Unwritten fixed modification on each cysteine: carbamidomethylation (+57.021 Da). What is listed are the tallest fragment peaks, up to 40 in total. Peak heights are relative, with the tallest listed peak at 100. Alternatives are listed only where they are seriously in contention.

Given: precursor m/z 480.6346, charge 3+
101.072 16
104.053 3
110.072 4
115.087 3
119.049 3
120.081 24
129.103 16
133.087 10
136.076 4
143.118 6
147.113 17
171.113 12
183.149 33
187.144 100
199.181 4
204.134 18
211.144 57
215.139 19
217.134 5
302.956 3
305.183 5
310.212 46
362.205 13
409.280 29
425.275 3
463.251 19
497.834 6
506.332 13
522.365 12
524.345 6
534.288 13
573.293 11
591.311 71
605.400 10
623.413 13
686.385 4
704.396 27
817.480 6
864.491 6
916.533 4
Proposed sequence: TLPLVVILGATGTGK
Reliability: confident
Molecular formula: C66H118N16O19
Precursor error: +4.2 ppm
Matched intensity: 85%
Bond coverage: 12 of 14
Protein match: tRNA dimethylallyltransferase (TRIT1, Q9H3H1)
Precursor neutral mass: 1438.882 Da
Peak assignments:
101.072 16 ?
104.053 3 ?
110.072 4 ?
115.087 3 ?
119.049 3 ?
120.081 24 ?
129.103 16 y1-H2O
133.087 10 ?
136.076 4 ?
143.118 6 internal LG-CO
147.113 17 y1
171.113 12 internal LG
183.149 33 internal LP-CO
187.144 100 a2
199.181 4 ?
204.134 18 y2
211.144 57 internal LP
215.139 19 b2
217.134 5 ?
302.956 3 ?
305.183 5 y3
310.212 46 internal PLV
362.205 13 y4
409.280 29 internal PLVV
425.275 3 b4
463.251 19 y5
497.834 6 ?
506.332 13 b5-H2O
522.365 12 internal PLVVI
524.345 6 b5
534.288 13 y6
573.293 11 y7-H2O
591.311 71 y7
605.400 10 b6-H2O
623.413 13 b6
686.385 4 y8-H2O
704.396 27 y8
817.480 6 y9
864.491 6 ?
916.533 4 ?

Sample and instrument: The sample was obtained from Homo sapiens. Sample details: material: cell line; strain: HEYA8. Enzymatic digestion was performed using trypsin. The technique used to fragment the peptides was HCD.